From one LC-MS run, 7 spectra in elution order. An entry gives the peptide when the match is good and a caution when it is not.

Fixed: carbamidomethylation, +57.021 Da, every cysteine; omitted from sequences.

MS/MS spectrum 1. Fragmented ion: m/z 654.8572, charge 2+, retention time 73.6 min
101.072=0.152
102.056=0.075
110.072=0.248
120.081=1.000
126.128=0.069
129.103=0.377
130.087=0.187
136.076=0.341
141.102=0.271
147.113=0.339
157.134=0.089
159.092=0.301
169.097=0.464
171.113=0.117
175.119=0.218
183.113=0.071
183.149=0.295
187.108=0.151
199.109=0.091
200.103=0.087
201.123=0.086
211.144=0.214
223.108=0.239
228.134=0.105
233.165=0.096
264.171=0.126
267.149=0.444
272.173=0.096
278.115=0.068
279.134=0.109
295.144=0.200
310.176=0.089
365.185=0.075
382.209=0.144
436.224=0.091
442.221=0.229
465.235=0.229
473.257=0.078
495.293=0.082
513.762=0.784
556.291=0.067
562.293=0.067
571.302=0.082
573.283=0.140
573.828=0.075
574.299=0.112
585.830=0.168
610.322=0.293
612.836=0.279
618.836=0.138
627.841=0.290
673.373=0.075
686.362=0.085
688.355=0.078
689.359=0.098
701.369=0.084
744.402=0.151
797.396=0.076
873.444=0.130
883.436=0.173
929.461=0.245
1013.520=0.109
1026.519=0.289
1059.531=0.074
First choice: APLPPMANAAQAR via the M+1 peak
Estimated probability: 90%
Bond coverage: 6 of 12
Protein match: Probable manganese-transporting ATPase catp-8 (catp-8, P90747)
Ion assignments:
101.072=0.152 = immonium Q
102.056=0.075 = ?
110.072=0.248 = ?
120.081=1.000 = ?
126.128=0.069 = ?
129.103=0.377 = ?
130.087=0.187 = ?
136.076=0.341 = ?
141.102=0.271 = a2
147.113=0.339 = ?
157.134=0.089 = ?
159.092=0.301 = ?
169.097=0.464 = b2
171.113=0.117 = ?
175.119=0.218 = y1
183.113=0.071 = ?
183.149=0.295 = ?
187.108=0.151 = ?
199.109=0.091 = ?
200.103=0.087 = ?
201.123=0.086 = ?
211.144=0.214 = ?
223.108=0.239 = ?
228.134=0.105 = ?
233.165=0.096 = ?
264.171=0.126 = b3-H2O
267.149=0.444 = ?
272.173=0.096 = ?
278.115=0.068 = ?
279.134=0.109 = ?
295.144=0.200 = ?
310.176=0.089 = ?
365.185=0.075 = ?
382.209=0.144 = ?
436.224=0.091 = ?
442.221=0.229 = ?
465.235=0.229 = y9^2
473.257=0.078 = ?
495.293=0.082 = ?
513.762=0.784 = y10^2
556.291=0.067 = ?
562.293=0.067 = ?
571.302=0.082 = ?
573.283=0.140 = ?
573.828=0.075 = ?
574.299=0.112 = ?
585.830=0.168 = ?
610.322=0.293 = y12-NH3^2
612.836=0.279 = ?
618.836=0.138 = y12^2
627.841=0.290 = ?
673.373=0.075 = ?
686.362=0.085 = ?
688.355=0.078 = ?
689.359=0.098 = ?
701.369=0.084 = y7
744.402=0.151 = ?
797.396=0.076 = ?
873.444=0.130 = ?
883.436=0.173 = ?
929.461=0.245 = y9
1013.520=0.109 = ?
1026.519=0.289 = y10
1059.531=0.074 = ?

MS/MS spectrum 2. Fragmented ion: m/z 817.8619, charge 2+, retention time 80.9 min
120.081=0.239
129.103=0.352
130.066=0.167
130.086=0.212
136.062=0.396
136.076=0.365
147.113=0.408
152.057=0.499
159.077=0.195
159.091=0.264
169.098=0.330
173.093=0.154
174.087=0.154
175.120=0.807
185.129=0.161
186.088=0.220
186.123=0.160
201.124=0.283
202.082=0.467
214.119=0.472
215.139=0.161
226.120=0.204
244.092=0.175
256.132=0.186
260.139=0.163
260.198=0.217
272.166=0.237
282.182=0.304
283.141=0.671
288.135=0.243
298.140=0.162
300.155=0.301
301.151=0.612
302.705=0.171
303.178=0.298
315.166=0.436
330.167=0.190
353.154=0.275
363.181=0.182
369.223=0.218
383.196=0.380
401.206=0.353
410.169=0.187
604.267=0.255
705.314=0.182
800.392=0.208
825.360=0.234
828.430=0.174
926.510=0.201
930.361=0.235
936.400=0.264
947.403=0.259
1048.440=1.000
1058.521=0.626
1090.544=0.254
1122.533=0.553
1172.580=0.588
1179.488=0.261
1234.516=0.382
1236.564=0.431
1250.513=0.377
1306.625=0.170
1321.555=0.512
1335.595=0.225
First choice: ADITWTQPECEQ[+0.9840]R
Estimated probability: 50%
Not ruled out: ADITWTQ[+0.9840]PECEQR (25%)
The site of the modification is ambiguous.
Ion assignments (top candidate):
120.081=0.239 = ?
129.103=0.352 = ?
130.066=0.167 = ?
130.086=0.212 = ?
136.062=0.396 = ?
136.076=0.365 = ?
147.113=0.408 = ?
152.057=0.499 = ?
159.077=0.195 = a2
159.091=0.264 = immonium W
169.098=0.330 = ?
173.093=0.154 = ?
174.087=0.154 = ?
175.120=0.807 = y1
185.129=0.161 = ?
186.088=0.220 = ?
186.123=0.160 = ?
201.124=0.283 = ?
202.082=0.467 = ?
214.119=0.472 = ?
215.139=0.161 = ?
226.120=0.204 = ?
244.092=0.175 = ?
256.132=0.186 = ?
260.139=0.163 = ?
260.198=0.217 = ?
272.166=0.237 = ?
282.182=0.304 = ?
283.141=0.671 = ?
288.135=0.243 = ?
298.140=0.162 = ?
300.155=0.301 = b3
301.151=0.612 = ?
302.705=0.171 = ?
303.178=0.298 = ?
315.166=0.436 = ?
330.167=0.190 = int. DIT
353.154=0.275 = ?
363.181=0.182 = ?
369.223=0.218 = ?
383.196=0.380 = b4-H2O
401.206=0.353 = b4
410.169=0.187 = y6^2
604.267=0.255 = ?
705.314=0.182 = ?
800.392=0.208 = ?
825.360=0.234 = ?
828.430=0.174 = ?
926.510=0.201 = ?
930.361=0.235 = y7-NH3
936.400=0.264 = ?
947.403=0.259 = y7
1048.440=1.000 = y8
1058.521=0.626 = ?
1090.544=0.254 = ?
1122.533=0.553 = ?
1172.580=0.588 = ?
1179.488=0.261 = ?
1234.516=0.382 = y9
1236.564=0.431 = ?
1250.513=0.377 = ?
1306.625=0.170 = ?
1321.555=0.512 = ?
1335.595=0.225 = ?

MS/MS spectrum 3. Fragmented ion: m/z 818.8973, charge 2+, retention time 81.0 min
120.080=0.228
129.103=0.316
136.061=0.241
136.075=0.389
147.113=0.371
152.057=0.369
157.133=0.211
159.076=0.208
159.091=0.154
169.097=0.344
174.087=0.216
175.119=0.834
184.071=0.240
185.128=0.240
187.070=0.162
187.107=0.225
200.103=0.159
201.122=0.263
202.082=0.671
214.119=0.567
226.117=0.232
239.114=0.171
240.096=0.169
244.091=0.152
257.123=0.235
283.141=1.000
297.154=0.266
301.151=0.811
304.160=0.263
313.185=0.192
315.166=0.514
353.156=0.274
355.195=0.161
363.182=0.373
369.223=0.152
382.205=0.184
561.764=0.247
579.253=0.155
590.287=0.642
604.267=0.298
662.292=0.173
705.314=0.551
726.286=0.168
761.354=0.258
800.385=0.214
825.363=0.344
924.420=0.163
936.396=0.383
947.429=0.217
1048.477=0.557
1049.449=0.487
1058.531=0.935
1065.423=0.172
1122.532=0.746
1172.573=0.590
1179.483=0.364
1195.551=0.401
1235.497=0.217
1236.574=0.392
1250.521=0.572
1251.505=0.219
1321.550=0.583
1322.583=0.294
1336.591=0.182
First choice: VNSVNPTVVM[+15.9949]TDMGR via the M+1 peak
Estimated probability: 99%
Bond coverage: 10 of 14
Protein match: L-xylulose reductase (dhs-21, Q21929)
Ion assignments:
120.080=0.228 = ?
129.103=0.316 = ?
136.061=0.241 = ?
136.075=0.389 = ?
147.113=0.371 = ?
152.057=0.369 = ?
157.133=0.211 = ?
159.076=0.208 = ?
159.091=0.154 = ?
169.097=0.344 = ?
174.087=0.216 = ?
175.119=0.834 = y1
184.071=0.240 = ?
185.128=0.240 = ?
187.070=0.162 = ?
187.107=0.225 = ?
200.103=0.159 = ?
201.122=0.263 = ?
202.082=0.671 = ?
214.119=0.567 = b2
226.117=0.232 = ?
239.114=0.171 = ?
240.096=0.169 = ?
244.091=0.152 = ?
257.123=0.235 = ?
283.141=1.000 = b3-H2O
297.154=0.266 = ?
301.151=0.811 = b3
304.160=0.263 = ?
313.185=0.192 = ?
315.166=0.514 = ?
353.156=0.274 = ?
355.195=0.161 = ?
363.182=0.373 = y3
369.223=0.152 = ?
382.205=0.184 = b4-H2O
561.764=0.247 = y10^2
579.253=0.155 = y5
590.287=0.642 = ?
604.267=0.298 = ?
662.292=0.173 = y6-CH4SO
705.314=0.551 = ?
726.286=0.168 = y6
761.354=0.258 = ?
800.385=0.214 = ?
825.363=0.344 = y7
924.420=0.163 = y8
936.396=0.383 = ?
947.429=0.217 = ?
1048.477=0.557 = ?
1049.449=0.487 = ?
1058.531=0.935 = y10-CH4SO
1065.423=0.172 = ?
1122.532=0.746 = y10
1172.573=0.590 = y11-CH4SO
1179.483=0.364 = ?
1195.551=0.401 = ?
1235.497=0.217 = ?
1236.574=0.392 = y11
1250.521=0.572 = ?
1251.505=0.219 = ?
1321.550=0.583 = ?
1322.583=0.294 = ?
1336.591=0.182 = ?

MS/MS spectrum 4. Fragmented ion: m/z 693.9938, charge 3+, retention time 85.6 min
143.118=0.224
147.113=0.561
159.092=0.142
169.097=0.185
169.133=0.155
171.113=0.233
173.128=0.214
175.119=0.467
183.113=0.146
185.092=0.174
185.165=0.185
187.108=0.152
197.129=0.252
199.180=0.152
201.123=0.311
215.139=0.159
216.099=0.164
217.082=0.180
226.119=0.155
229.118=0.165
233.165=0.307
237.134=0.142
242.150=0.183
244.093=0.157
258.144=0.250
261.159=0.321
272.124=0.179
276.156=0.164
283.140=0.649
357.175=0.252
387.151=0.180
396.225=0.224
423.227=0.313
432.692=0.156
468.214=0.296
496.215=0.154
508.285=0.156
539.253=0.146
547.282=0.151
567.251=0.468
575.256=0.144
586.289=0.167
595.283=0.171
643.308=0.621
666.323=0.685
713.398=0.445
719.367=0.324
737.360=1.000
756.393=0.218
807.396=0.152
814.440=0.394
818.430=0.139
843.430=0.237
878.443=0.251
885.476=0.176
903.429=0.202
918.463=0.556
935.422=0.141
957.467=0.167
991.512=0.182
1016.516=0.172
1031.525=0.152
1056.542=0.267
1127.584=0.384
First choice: GAATGHAVAPSSDN[+0.9840]SIGYFEK
Estimated probability: 80%
Not ruled out: GAATGHAVAPSSDNSIGYFEK via the M+1 peak (10%)
Deamidation and a 13C precursor both add about 1 Da.
Protein match: ATP synthase F(0) complex subunit B1, mitochondrial (asb-1, Q20053)
Ion assignments (top candidate):
143.118=0.224 = ?
147.113=0.561 = y1
159.092=0.142 = ?
169.097=0.185 = ?
169.133=0.155 = ?
171.113=0.233 = ?
173.128=0.214 = ?
175.119=0.467 = ?
183.113=0.146 = ?
185.092=0.174 = ?
185.165=0.185 = ?
187.108=0.152 = ?
197.129=0.252 = ?
199.180=0.152 = ?
201.123=0.311 = ?
215.139=0.159 = ?
216.099=0.164 = ?
217.082=0.180 = ?
226.119=0.155 = ?
229.118=0.165 = ?
233.165=0.307 = ?
237.134=0.142 = ?
242.150=0.183 = ?
244.093=0.157 = ?
258.144=0.250 = y2-H2O
261.159=0.321 = ?
272.124=0.179 = ?
276.156=0.164 = y2
283.140=0.649 = b4-H2O
357.175=0.252 = ?
387.151=0.180 = ?
396.225=0.224 = ?
423.227=0.313 = y3
432.692=0.156 = ?
468.214=0.296 = ?
496.215=0.154 = ?
508.285=0.156 = ?
539.253=0.146 = ?
547.282=0.151 = ?
567.251=0.468 = ?
575.256=0.144 = ?
586.289=0.167 = y4
595.283=0.171 = ?
643.308=0.621 = y5
666.323=0.685 = ?
713.398=0.445 = ?
719.367=0.324 = ?
737.360=1.000 = ?
756.393=0.218 = y6
807.396=0.152 = ?
814.440=0.394 = ?
818.430=0.139 = ?
843.430=0.237 = y7
878.443=0.251 = ?
885.476=0.176 = ?
903.429=0.202 = ?
918.463=0.556 = ?
935.422=0.141 = ?
957.467=0.167 = ?
991.512=0.182 = ?
1016.516=0.172 = ?
1031.525=0.152 = ?
1056.542=0.267 = ?
1127.584=0.384 = ?

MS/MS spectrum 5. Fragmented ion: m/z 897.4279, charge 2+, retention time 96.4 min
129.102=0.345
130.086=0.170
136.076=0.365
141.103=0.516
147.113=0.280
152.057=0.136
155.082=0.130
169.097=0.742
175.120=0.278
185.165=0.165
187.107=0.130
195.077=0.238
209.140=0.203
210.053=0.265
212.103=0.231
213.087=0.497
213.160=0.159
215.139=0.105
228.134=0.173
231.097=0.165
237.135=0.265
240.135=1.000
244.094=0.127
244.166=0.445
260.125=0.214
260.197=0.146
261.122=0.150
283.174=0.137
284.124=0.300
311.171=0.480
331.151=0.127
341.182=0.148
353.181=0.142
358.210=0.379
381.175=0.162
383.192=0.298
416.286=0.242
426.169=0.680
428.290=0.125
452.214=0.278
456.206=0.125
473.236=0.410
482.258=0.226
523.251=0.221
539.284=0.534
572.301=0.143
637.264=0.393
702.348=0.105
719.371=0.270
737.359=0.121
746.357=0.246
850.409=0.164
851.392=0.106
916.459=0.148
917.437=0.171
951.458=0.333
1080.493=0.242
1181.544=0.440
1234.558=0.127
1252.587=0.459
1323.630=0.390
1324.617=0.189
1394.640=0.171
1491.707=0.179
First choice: ETAPAAATETMFVDNPK via the M+1 peak
Estimated probability: 99%
Bond coverage: 15 of 16
Protein match: Gamma-glutamyltranspeptidase 1 (CELE_H14N18.4, H2L0B7)
Ion assignments:
129.102=0.345 = y1-H2O
130.086=0.170 = y1-NH3
136.076=0.365 = ?
141.103=0.516 = int. AP-CO
147.113=0.280 = y1
152.057=0.136 = ?
155.082=0.130 = ?
169.097=0.742 = int. AP
175.120=0.278 = ?
185.165=0.165 = ?
187.107=0.130 = ?
195.077=0.238 = ?
209.140=0.203 = ?
210.053=0.265 = ?
212.103=0.231 = int. NP
213.087=0.497 = b2-H2O
213.160=0.159 = ?
215.139=0.105 = ?
228.134=0.173 = ?
231.097=0.165 = b2
237.135=0.265 = ?
240.135=1.000 = int. APA
244.094=0.127 = ?
244.166=0.445 = y2
260.125=0.214 = ?
260.197=0.146 = ?
261.122=0.150 = ?
283.174=0.137 = ?
284.124=0.300 = b3-H2O
311.171=0.480 = int. APAA
331.151=0.127 = ?
341.182=0.148 = y3-NH3
353.181=0.142 = ?
358.210=0.379 = y3
381.175=0.162 = b4-H2O
383.192=0.298 = ?
416.286=0.242 = ?
426.169=0.680 = ?
428.290=0.125 = ?
452.214=0.278 = b5-H2O
456.206=0.125 = y4-NH3
473.236=0.410 = y4
482.258=0.226 = ?
523.251=0.221 = b6-H2O
539.284=0.534 = ?
572.301=0.143 = y5
637.264=0.393 = ?
702.348=0.105 = y6-NH3
719.371=0.270 = y6
737.359=0.121 = y14-H2O^2
746.357=0.246 = y14^2
850.409=0.164 = y7
851.392=0.106 = ?
916.459=0.148 = ?
917.437=0.171 = ?
951.458=0.333 = y8
1080.493=0.242 = y9
1181.544=0.440 = y10
1234.558=0.127 = y11-H2O
1252.587=0.459 = y11
1323.630=0.390 = y12
1324.617=0.189 = ?
1394.640=0.171 = y13
1491.707=0.179 = y14

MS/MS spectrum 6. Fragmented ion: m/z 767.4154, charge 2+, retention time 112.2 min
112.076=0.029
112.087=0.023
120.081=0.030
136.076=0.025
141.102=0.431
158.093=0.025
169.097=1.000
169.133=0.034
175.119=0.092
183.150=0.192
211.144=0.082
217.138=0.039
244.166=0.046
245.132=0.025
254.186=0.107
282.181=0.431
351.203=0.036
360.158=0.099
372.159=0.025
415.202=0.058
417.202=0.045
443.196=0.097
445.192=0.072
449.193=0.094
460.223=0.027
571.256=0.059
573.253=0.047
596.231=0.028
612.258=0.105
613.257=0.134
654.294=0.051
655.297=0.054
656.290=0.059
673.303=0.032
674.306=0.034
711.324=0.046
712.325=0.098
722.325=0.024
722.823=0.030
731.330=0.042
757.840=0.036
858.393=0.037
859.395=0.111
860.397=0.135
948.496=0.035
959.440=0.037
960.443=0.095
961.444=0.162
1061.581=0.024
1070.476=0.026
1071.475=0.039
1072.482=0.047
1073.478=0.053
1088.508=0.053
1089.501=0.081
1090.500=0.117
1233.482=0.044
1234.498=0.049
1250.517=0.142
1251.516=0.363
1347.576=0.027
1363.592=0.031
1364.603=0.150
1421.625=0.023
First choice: LMDILATSTTTAAPK
Estimated probability: 35%
Ion assignments:
112.076=0.029 = ?
112.087=0.023 = ?
120.081=0.030 = ?
136.076=0.025 = ?
141.102=0.431 = ?
158.093=0.025 = ?
169.097=1.000 = ?
169.133=0.034 = ?
175.119=0.092 = ?
183.150=0.192 = ?
211.144=0.082 = ?
217.138=0.039 = a2
244.166=0.046 = y2
245.132=0.025 = b2
254.186=0.107 = ?
282.181=0.431 = ?
351.203=0.036 = ?
360.158=0.099 = b3
372.159=0.025 = ?
415.202=0.058 = ?
417.202=0.045 = ?
443.196=0.097 = ?
445.192=0.072 = ?
449.193=0.094 = ?
460.223=0.027 = ?
571.256=0.059 = ?
573.253=0.047 = ?
596.231=0.028 = ?
612.258=0.105 = ?
613.257=0.134 = ?
654.294=0.051 = ?
655.297=0.054 = ?
656.290=0.059 = ?
673.303=0.032 = ?
674.306=0.034 = ?
711.324=0.046 = ?
712.325=0.098 = ?
722.325=0.024 = ?
722.823=0.030 = ?
731.330=0.042 = ?
757.840=0.036 = ?
858.393=0.037 = ?
859.395=0.111 = ?
860.397=0.135 = ?
948.496=0.035 = y10
959.440=0.037 = ?
960.443=0.095 = ?
961.444=0.162 = ?
1061.581=0.024 = y11
1070.476=0.026 = ?
1071.475=0.039 = ?
1072.482=0.047 = ?
1073.478=0.053 = ?
1088.508=0.053 = ?
1089.501=0.081 = ?
1090.500=0.117 = ?
1233.482=0.044 = ?
1234.498=0.049 = ?
1250.517=0.142 = ?
1251.516=0.363 = ?
1347.576=0.027 = ?
1363.592=0.031 = ?
1364.603=0.150 = ?
1421.625=0.023 = ?

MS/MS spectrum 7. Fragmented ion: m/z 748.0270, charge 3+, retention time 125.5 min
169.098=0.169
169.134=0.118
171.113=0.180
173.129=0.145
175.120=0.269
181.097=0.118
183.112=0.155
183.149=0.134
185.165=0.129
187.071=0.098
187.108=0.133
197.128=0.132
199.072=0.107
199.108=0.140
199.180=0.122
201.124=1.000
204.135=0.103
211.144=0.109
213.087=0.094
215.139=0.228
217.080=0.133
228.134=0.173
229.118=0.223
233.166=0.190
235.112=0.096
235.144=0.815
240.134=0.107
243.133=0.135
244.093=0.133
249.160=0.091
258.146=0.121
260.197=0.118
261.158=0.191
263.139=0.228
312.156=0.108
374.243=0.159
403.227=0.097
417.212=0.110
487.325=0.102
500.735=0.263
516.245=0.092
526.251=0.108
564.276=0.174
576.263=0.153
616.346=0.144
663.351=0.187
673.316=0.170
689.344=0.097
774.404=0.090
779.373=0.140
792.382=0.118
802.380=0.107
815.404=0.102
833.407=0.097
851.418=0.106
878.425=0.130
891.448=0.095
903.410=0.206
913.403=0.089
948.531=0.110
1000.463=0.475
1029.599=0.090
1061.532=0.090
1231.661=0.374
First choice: DIPLSHEVTSYPTEFSYEK
Estimated probability: 90%
Bond coverage: 7 of 18
Protein match: 63 kDa sperm flagellar membrane protein (CELE_ZC247.1, G5EBP5)
Ion assignments:
169.098=0.169 = ?
169.134=0.118 = ?
171.113=0.180 = ?
173.129=0.145 = ?
175.120=0.269 = ?
181.097=0.118 = ?
183.112=0.155 = ?
183.149=0.134 = ?
185.165=0.129 = ?
187.071=0.098 = ?
187.108=0.133 = ?
197.128=0.132 = ?
199.072=0.107 = ?
199.108=0.140 = ?
199.180=0.122 = ?
201.124=1.000 = a2
204.135=0.103 = ?
211.144=0.109 = ?
213.087=0.094 = ?
215.139=0.228 = ?
217.080=0.133 = ?
228.134=0.173 = ?
229.118=0.223 = b2
233.166=0.190 = ?
235.112=0.096 = ?
235.144=0.815 = ?
240.134=0.107 = ?
243.133=0.135 = ?
244.093=0.133 = ?
249.160=0.091 = ?
258.146=0.121 = y2-H2O
260.197=0.118 = ?
261.158=0.191 = ?
263.139=0.228 = ?
312.156=0.108 = ?
374.243=0.159 = ?
403.227=0.097 = ?
417.212=0.110 = ?
487.325=0.102 = ?
500.735=0.263 = y8^2
516.245=0.092 = ?
526.251=0.108 = y4
564.276=0.174 = int. PLSHE
576.263=0.153 = ?
616.346=0.144 = ?
663.351=0.187 = b6
673.316=0.170 = y5
689.344=0.097 = ?
774.404=0.090 = ?
779.373=0.140 = ?
792.382=0.118 = b7
802.380=0.107 = ?
815.404=0.102 = ?
833.407=0.097 = ?
851.418=0.106 = ?
878.425=0.130 = ?
891.448=0.095 = ?
903.410=0.206 = y7
913.403=0.089 = ?
948.531=0.110 = ?
1000.463=0.475 = y8
1029.599=0.090 = ?
1061.532=0.090 = b10-H2O
1231.661=0.374 = ?

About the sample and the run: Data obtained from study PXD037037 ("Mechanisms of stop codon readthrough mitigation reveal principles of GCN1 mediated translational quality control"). Species in the dataset: Caenorhabditis elegans and Homo sapiens. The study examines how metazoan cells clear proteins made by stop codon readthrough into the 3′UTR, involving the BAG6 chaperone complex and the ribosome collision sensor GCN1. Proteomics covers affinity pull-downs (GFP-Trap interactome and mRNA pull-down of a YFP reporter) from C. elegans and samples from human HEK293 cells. Protease: trypsin. The instrument was Q Exactive HF, and the fragmentation method was HCD.